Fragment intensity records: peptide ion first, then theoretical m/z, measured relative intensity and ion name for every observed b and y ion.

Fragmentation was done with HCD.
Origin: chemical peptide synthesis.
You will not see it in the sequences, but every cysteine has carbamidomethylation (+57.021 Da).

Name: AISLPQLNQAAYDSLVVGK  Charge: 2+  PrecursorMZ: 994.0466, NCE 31
147.1128 67 y1
185.1284 345 b2
204.1343 345 y2
272.1605 780 b3
303.2027 440 y3
385.2445 59 b4
402.2711 185 y4
515.3552 42 y5
602.3872 157 y6
610.3559 50 b6
717.4141 115 y7
753.4016 17 y14(2+)
801.9279 999 y15(2+)
837.4828 26 b8
858.4700 120 y16(2+)
880.4775 162 y8
951.5146 211 y9
965.5414 23 b9
1022.5517 210 y10
1150.6102 100 y11
1264.6532 293 y12
1377.7373 148 y13
1505.7958 43 y14
1585.8220 49 b15
1602.8486 498 y15
1802.9647 12 y17

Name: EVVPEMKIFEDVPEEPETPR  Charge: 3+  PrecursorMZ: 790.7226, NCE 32
175.1190 18 y1
229.1183 538 b2
272.1717 73 y2
300.1610 24 y5(2+)
328.1867 116 b3
373.2194 84 y3
429.2036 19 y7(2+)
477.7300 632 y8(2+)
599.3148 598 y5
728.3574 235 y6
857.4000 149 y7
954.4527 999 y8
1021.9906 170 y17(2+)
1053.5211 80 y9
1071.5248 36 y18(2+)
1168.5481 59 y10
1297.5907 59 y11
1317.6395 88 b11
1444.6591 66 y12

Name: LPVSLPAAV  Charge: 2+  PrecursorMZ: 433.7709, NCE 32
118.0863 999 y1
189.1234 483 y2
211.1441 178 b2
310.2125 95 b3
357.2133 80 y4
397.2445 468 b4
510.3286 573 b5
678.4185 240 b7

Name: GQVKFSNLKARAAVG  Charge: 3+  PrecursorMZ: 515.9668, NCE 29
175.1077 75 y2
186.0873 811 b2
285.1557 122 b3
336.7112 103 y7(2+)
381.2007 14 b7(2+)
393.2532 65 y8(2+)
413.2507 10 b4
450.2747 32 y9(2+)
473.2831 64 y5
493.7907 126 y10(2+)
537.3087 13 b10(2+)
544.3202 703 y6
560.3191 45 b5
567.3250 529 y11(2+)
631.3724 999 y12(2+)
647.3511 42 b6
650.8779 24 b12(2+)
672.4152 451 y7
680.9066 828 y13(2+)
686.3964 225 b13(2+)
735.9306 48 b14(2+)
761.3940 159 b7
785.4992 42 y8
874.4781 79 b8
899.5421 18 y9
986.5742 36 y10
1133.6426 47 y11

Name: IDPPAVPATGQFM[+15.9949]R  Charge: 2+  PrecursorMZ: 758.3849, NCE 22
175.1190 2 y1
229.1183 9 b2
326.1711 12 b3
462.2238 2 y8(2+)
494.2609 12 b5
593.3293 155 b6
595.8030 10 y11(2+)
644.3293 999 y12(2+)
654.3028 3 y5
701.8428 16 y13(2+)
755.3505 3 y6
862.4669 7 b9
923.4404 241 y8
1022.5088 16 y9
1093.5459 10 y10
1190.5986 35 y11
1287.6514 9 y12

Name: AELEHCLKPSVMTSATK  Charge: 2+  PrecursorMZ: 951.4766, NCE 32
147.1128 151 y1
201.0870 236 b2
248.1605 289 y2
314.1711 159 b3
319.1976 132 y3
406.2296 191 y4
507.2773 228 y5
580.2725 363 b5
638.3178 241 y6
730.3734 558 y13(2+)
740.3032 425 b6
748.8654 61 b13(2+)
794.8947 84 y14(2+)
824.4182 56 y8
827.9000 58 b15(2+)
851.4368 264 y15(2+)
853.3873 385 b7
878.4238 80 b16(2+)
915.9581 42 y16(2+)
921.4710 999 y9
981.4822 333 b8
1049.5659 297 y10
1162.6500 257 y11
1264.6354 79 b11
1322.6807 347 y12
1395.6759 57 b12
1459.7396 92 y13
1654.7927 53 b15

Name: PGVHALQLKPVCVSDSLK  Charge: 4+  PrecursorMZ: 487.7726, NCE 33
147.1128 999 y1
155.0815 139 b2
196.1080 332 b4(2+)
231.6266 424 b5(2+)
254.1499 416 b3
260.1969 224 y2
288.1686 124 b6(2+)
347.2289 417 y3
352.1979 267 b7(2+)
380.9011 158 b11(3+)
391.2088 646 b4
434.2447 440 b12(3+)
462.2459 935 b5
462.2558 935 y4
472.7874 94 b9(2+)
502.7577 332 y9(2+)
549.2878 922 y5
566.8052 198 y10(2+)
570.8480 198 b11(2+)
575.3300 281 b6
617.6768 168 y17(3+)
623.3472 94 y11(2+)
648.3563 495 y6
650.8633 394 b12(2+)
687.3765 214 y12(2+)
700.3976 166 b13(2+)
703.3886 314 b7
743.9136 138 b14(2+)
743.9185 138 y13(2+)
779.4371 113 y14(2+)
808.3869 377 y7
816.4727 300 b8
1004.5081 687 y9

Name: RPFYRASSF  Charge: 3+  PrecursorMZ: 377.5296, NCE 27
166.0863 941 y1
253.1183 78 y2
254.1611 102 b2
360.7007 182 b5(2+)
396.2192 123 b6(2+)
401.2296 71 b3
439.7352 441 b7(2+)
483.2512 999 b8(2+)
567.2885 43 y5
878.4631 48 b7

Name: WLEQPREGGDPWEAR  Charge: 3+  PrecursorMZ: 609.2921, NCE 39
175.1190 203 y1
246.1561 331 y2
300.1707 36 b2
329.6690 20 y5(2+)
375.1987 54 y3
429.2133 10 b3
561.2780 45 y4
586.7758 5 y10(2+)
635.3022 83 y11(2+)
658.3307 999 y5
699.3315 50 y12(2+)
763.8528 123 y13(2+)
773.3577 8 y6
790.8600 5 b13(2+)
820.3948 98 y14(2+)
830.3792 5 y7
887.4006 34 y8
1016.4432 34 y9
1168.5382 7 b10